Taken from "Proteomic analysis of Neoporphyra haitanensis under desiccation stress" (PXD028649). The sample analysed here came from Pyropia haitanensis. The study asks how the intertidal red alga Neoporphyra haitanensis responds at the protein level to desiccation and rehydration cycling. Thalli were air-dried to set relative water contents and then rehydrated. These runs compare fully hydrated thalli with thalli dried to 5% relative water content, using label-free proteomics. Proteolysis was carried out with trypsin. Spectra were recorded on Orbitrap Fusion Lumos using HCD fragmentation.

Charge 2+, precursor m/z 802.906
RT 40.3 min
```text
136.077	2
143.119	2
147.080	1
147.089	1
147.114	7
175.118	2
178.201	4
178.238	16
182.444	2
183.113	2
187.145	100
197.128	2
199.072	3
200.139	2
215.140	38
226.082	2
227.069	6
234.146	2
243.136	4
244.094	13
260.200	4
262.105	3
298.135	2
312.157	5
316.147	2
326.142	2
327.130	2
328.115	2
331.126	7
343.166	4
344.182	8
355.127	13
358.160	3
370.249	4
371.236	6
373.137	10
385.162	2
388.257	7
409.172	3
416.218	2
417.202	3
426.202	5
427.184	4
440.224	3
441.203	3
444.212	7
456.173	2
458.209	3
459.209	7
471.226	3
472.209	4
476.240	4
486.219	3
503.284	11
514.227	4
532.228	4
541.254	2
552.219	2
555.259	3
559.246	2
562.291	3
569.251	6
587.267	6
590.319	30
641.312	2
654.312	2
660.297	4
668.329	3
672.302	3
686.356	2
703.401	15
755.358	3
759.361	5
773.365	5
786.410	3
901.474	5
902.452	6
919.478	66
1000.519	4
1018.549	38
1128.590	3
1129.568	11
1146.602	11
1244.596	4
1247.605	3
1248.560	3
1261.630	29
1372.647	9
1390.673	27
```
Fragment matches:
- 147.114: y1 +K
- 260.200: y2 +I
- 388.257: y3 +Q
- 503.284: y4 +D
- 590.319: y5 +S
- 703.401: y6 +L
- 919.478: y8 +DT
- 1018.549: y9 +V
- 1146.602: y10 +Q
- 1261.630: y11 +D
- 1390.673: y12 +E
- 215.140: b2 +TL
- 344.182: b3 +E
- 459.209: b4 +D
- 587.267: b5 +Q
- 370.249: y3-18
- 901.474: y8-18
- 902.452: y8-17
- 1128.590: y10-18
- 1129.568: y10-17
- 1244.596: y11-17
- 197.128: b2-18
- 441.203: b4-18
- 569.251: b5-18
- 668.329: b6-18
- 187.145: a2
- 243.136: internal LE
- 244.094: internal DQ
- 331.126: internal SDQ
- 355.127: internal EDQ-18
- 358.160: internal LED
- 373.137: internal EDQ
- 417.202: internal DTLS
- 444.212: internal QVDT
- 472.209: internal EDQV
- 486.219: internal LEDQ
Ranking:
1) TLEDQVDTLSDQIK (99%)
Formula: C67H113N17O28
Monoisotopic mass: 1603.7941 Da
Bond coverage: 11 of 13
Source protein: ATP synthase subunit b', chloroplastic (atpG, M9PQX2)
Residues: 135-148
Precursor neutral mass: 1603.797 Da